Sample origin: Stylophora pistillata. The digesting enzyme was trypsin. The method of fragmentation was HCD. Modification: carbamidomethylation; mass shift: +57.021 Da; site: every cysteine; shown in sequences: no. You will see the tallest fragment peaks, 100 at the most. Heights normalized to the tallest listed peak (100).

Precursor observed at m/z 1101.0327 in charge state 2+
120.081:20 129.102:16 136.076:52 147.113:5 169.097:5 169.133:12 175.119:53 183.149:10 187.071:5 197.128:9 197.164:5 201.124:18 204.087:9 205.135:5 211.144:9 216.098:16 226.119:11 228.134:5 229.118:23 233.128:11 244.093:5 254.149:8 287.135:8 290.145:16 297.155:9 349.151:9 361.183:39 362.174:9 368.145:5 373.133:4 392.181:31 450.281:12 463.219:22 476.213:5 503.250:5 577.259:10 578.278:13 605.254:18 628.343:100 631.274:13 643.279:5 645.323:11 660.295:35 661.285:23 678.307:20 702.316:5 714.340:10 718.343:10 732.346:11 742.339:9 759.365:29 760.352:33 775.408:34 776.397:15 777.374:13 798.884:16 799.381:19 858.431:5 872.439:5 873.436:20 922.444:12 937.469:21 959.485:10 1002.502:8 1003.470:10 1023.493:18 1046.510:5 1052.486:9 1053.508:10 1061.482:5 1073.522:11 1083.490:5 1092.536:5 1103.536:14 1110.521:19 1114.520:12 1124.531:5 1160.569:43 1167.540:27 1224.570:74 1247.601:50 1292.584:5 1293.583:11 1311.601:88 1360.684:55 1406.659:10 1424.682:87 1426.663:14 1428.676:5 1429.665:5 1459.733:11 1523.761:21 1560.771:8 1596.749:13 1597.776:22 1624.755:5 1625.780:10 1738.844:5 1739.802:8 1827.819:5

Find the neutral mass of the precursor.
Computed: 2200.051 Da. Method: (m/z − 1.00728) × 2.

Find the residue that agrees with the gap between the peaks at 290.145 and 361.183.
Here the gap is 71.038, a match for alanine (A) with its residue mass of 71.037.

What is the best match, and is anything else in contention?
DLYANTVLSGGSTM[Oxidation]FPGIADR
Assignment confidence: 0.99

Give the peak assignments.
mz,ion
628.343,y6
1311.601,y13
1424.682,y14
1224.570,y12
1360.684,y14-CH4SO
175.119,y1
136.076,immonium Y
1247.601,y13-CH4SO
1160.569,b12-H2O
361.183,y3
660.295,b6-H2O
775.408,y7
760.352,b7-NH3
392.181,b3
759.365,b7-H2O
1167.540,y11
661.285,b6-NH3
229.118,b2
463.219,b4
1523.761,y15
873.436,b8-NH3
120.081,immonium F
678.307,b6
1110.521,y10
201.124,a2
1023.493,y9
290.145,y2
216.098,internal-NT
1426.663,b14
777.374,b7
922.444,y8
1073.522,b11-H2O
1293.583,y13-H2O
1406.659,y14-H2O
577.259,b5
959.485,b9-H2O
349.151,internal-YAN
287.135,internal-ANT
872.439,b8-H2O
187.071,internal-AD
1738.844,y17

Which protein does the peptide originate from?
Actin, cytoplasmic (AWC38_SpisGene24531, A0A2B4R4C5), residues 293 to 313; number of other genes with the same peptide: 3.

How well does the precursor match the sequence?
Expected m/z 1101.0308; deviation +1.7 ppm.